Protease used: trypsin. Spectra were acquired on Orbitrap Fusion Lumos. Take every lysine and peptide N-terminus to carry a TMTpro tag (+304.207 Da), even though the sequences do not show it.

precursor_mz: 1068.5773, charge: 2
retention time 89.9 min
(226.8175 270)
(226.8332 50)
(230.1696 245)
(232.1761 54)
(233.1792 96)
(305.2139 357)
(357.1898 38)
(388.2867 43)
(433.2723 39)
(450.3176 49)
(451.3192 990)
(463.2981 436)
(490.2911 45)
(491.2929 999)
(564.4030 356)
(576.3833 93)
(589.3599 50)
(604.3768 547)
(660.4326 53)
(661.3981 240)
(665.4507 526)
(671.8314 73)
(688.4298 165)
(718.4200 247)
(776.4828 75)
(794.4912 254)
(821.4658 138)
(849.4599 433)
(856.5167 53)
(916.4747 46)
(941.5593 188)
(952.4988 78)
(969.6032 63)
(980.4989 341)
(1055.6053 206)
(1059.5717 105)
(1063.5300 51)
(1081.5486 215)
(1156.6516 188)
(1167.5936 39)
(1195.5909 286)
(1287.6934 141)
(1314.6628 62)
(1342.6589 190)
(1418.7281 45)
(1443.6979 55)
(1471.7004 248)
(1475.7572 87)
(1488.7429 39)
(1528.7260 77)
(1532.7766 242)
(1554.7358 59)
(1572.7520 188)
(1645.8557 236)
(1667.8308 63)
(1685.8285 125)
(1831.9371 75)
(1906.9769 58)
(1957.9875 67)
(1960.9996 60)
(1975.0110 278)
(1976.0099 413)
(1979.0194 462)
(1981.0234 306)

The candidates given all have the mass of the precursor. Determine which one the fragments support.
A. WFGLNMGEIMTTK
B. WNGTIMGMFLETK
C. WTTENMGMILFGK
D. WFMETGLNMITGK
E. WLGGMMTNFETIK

Best fit: E

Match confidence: 0.99
Annotated peaks: b1 (491.29), y1 (451.32), b2 (604.38), y3 (665.45), a1 (463.30), b5 (849.46), intact tag (305.21), y2 (564.40), b6 (980.50), b8 (1195.59), y4 (794.49), b10 (1471.70), b4 (718.42), y11 (1532.78), b3 (661.40), y12 (1645.86), b7 (1081.55), y6 (1055.61), b9 (1342.66), b11 (1572.75), y5 (941.56), y7 (1156.65), y8 (1287.69), a5 (821.47), b12 (1685.83), p-H2O++ (1059.57), a2 (576.38), y10 (1475.76), a6 (952.50), y4-H2O (776.48), b12-H2O (1667.83), a9 (1314.66), b11-H2O (1554.74), a10 (1443.70), b7-H2O (1063.53), y9 (1418.73), a8 (1167.59)